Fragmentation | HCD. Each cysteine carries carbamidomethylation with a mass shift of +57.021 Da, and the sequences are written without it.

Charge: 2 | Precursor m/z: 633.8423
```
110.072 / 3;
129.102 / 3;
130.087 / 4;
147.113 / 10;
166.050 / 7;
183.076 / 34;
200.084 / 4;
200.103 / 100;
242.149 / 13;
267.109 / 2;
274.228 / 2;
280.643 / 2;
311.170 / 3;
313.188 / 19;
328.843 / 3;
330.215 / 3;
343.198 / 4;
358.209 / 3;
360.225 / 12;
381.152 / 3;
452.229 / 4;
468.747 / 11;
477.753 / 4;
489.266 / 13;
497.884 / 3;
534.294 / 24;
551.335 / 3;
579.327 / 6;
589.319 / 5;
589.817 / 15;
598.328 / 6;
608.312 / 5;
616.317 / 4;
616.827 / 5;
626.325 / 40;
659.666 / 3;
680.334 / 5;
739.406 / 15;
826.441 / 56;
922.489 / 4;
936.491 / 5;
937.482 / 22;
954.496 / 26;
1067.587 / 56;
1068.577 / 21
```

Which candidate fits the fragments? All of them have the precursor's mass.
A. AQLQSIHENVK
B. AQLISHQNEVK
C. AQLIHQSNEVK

A, sequence AQLQSIHENVK. b and y ions with a match: 13 for A, 9 for B and 9 for C.

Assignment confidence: 99%
Assignments: 110.072 is immonium H, 129.102 is y1-H2O, 130.087 is y1-NH3, 147.113 is y1, 183.076 is b2-NH3, 200.103 is b2, 242.149 is int QL, 267.109 is int HE, 313.188 is b3, 343.198 is y3-NH3, 360.225 is y3, 381.152 is int HEN, 468.747 is y8-H2O^2, 477.753 is y8^2, 489.266 is y4, 534.294 is y9^2, 589.319 is y10-H2O^2, 589.817 is y10-NH3^2, 598.328 is y10^2, 608.312 is y5-H2O, 626.325 is y5, 739.406 is y6, 826.441 is y7, 936.491 is y8-H2O, 937.482 is y8-NH3, 954.496 is y8, 1067.587 is y9